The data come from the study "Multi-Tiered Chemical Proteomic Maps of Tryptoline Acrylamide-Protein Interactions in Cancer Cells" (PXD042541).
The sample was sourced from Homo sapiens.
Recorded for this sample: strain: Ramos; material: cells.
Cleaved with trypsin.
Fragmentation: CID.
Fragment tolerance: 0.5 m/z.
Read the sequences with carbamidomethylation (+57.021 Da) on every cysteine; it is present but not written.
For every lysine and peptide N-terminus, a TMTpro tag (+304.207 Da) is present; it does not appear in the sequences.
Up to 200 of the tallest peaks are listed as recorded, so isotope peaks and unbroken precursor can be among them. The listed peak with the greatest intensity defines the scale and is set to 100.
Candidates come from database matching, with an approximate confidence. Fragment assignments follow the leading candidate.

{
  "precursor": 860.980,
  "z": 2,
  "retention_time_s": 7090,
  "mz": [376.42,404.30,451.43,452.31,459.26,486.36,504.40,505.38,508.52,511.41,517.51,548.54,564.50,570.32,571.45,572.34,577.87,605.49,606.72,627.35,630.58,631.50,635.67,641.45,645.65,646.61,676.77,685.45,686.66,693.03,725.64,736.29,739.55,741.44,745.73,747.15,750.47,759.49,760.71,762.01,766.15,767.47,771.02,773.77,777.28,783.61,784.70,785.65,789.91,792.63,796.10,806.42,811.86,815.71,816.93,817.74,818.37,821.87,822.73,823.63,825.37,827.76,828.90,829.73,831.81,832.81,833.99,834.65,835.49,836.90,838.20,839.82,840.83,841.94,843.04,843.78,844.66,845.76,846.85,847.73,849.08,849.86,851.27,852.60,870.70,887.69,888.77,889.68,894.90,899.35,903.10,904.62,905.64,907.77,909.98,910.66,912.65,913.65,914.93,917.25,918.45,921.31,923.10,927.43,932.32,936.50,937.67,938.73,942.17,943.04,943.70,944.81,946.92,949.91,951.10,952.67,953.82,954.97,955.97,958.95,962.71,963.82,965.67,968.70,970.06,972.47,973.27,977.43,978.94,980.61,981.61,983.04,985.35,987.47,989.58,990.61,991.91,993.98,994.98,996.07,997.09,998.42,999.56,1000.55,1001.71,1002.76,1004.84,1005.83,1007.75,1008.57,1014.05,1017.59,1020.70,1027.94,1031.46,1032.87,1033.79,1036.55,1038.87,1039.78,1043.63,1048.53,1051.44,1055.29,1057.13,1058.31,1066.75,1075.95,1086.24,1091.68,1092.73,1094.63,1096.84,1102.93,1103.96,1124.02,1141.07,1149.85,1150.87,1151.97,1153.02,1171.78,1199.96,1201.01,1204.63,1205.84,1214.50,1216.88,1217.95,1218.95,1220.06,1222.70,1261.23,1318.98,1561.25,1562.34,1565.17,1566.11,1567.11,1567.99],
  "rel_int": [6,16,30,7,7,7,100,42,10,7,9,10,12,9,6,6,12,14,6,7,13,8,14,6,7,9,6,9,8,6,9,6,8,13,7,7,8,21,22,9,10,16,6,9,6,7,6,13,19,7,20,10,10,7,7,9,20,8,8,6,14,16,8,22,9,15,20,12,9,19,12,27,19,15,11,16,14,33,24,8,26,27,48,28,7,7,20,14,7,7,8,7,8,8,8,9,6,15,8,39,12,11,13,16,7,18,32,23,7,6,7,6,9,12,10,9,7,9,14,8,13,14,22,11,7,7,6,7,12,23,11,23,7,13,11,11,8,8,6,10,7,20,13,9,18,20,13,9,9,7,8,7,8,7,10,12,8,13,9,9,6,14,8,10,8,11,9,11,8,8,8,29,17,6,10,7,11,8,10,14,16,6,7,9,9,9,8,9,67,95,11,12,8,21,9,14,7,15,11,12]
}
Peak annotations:
504.40 y4
962.71 y8
1091.68 y9 +E
1204.63 y10 +L
404.30 b1 +V
517.51 b2 +L
630.58 b3 +L
759.49 b4 +E
888.77 b5 +E
1001.71 b6 +L
1102.93 b7 +T
1217.95 b8 +D
486.36 y4-H2O
870.70 b5-H2O
1199.96 b8-H2O
376.42 a1
505.38 y4 isotope
889.68 b5 isotope
Assignment: VLLEELTDPTMR, 90%
Modified residues: only the fixed ones
Formula: C69[13C]7H130N16[15N]2O24S
Intensity explained: 15%
Protein: Ankyrin repeat and SAM domain-containing protein 1A (ANKS1A, Q92625)
Location: 167-178
Taxon: Homo sapiens
Observed mass: 1719.945 Da
Order taken from the database: P9-R12